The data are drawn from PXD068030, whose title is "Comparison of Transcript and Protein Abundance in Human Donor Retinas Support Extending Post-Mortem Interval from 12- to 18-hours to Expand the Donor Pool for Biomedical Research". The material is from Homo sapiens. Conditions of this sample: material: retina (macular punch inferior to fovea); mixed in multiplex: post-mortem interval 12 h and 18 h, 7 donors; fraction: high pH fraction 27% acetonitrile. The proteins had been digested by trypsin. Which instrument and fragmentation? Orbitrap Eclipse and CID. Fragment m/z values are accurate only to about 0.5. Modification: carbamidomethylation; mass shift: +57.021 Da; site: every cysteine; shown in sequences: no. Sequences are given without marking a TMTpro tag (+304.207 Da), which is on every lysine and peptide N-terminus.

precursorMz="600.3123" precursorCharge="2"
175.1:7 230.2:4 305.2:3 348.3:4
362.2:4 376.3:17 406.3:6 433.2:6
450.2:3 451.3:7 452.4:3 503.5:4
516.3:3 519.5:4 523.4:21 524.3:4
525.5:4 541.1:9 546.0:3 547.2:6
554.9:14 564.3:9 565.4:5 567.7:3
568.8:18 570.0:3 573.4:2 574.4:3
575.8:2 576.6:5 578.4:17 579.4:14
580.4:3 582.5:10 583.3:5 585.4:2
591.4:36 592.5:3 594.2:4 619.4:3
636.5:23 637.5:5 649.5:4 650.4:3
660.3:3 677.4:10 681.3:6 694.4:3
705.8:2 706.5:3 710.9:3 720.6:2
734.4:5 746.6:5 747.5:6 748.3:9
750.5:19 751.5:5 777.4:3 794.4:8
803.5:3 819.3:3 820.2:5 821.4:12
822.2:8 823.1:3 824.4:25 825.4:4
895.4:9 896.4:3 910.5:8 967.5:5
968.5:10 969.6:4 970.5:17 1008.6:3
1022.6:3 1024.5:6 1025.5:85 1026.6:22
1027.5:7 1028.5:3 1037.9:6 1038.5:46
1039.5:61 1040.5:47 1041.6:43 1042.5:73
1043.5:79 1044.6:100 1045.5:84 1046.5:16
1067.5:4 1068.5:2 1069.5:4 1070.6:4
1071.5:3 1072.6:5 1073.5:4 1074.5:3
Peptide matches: {"AFLNCDR": "99%"}
Modified residues: only the fixed ones
Molecular formula: C45[13C]7H83N13[15N]2O15S
Explained intensity: 26%
Cleavages seen: 6 of 6
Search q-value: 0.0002
Protein: Rod cGMP-specific 3',5'-cyclic phosphodiesterase subunit alpha (PDE6A, P16499)
Residues whose order the peaks leave open: none
Ion assignments:
175.1	y1
348.3	a1
376.3	b1
450.2	y3
523.4	b2
524.3	b2+i
547.2	y4-NH3
564.3	y4
591.4	precursor-H2O²⁺
636.5	b3
637.5	b3+i
660.3	y5-NH3
677.4	y5
750.5	b4
751.5	b4+i
824.4	y6
825.4	y6+i
910.5	b5
1008.6	b6-NH3
1025.5	b6
1026.6	b6+i